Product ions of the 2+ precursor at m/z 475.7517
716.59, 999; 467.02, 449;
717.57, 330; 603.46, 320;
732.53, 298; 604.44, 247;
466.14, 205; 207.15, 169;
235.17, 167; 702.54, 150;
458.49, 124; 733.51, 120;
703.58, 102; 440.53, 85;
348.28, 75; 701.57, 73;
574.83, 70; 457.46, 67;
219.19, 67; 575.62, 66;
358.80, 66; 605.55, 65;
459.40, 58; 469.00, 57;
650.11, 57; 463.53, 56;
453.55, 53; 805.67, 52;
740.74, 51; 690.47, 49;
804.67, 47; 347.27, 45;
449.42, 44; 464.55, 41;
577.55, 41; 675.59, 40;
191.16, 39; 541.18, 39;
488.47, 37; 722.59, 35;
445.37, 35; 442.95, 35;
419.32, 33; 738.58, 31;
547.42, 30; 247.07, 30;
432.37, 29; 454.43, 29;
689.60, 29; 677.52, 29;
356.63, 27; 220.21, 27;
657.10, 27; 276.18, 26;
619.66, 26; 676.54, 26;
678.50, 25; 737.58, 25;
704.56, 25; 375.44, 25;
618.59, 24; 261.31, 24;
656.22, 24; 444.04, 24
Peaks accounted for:
y6	716.59
parent-H2O^2	467.02
y6 13C	717.57
y5	603.46
a2	207.15
b2	235.17
y7^2	440.53
b3	348.28
b6	690.47
y4	488.47
b4-H2O	445.37
y2	261.31
Candidates, best first:
1. AYIDNLNK, probability 0.99
Formula: C42H67N11O14 | Monoisotopic mass: 949.4869 Da | Cleavages seen: 5 of 7 | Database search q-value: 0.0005 | Precursor neutral mass: 949.489 Da | Residues whose order the peaks leave open: N5-L6, N7-K8

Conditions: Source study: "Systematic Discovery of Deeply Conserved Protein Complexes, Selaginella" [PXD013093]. Source organism: Selaginella moellendorffii. Recorded for this sample: run type: fraction series; material: green tissue; extract: native protein extract, size exclusion chromatography; fraction: SEC fraction 23. Proteolytic enzyme: trypsin. The instrument used was Orbitrap Fusion Lumos. Fragment m/z values are accurate only to about 0.5.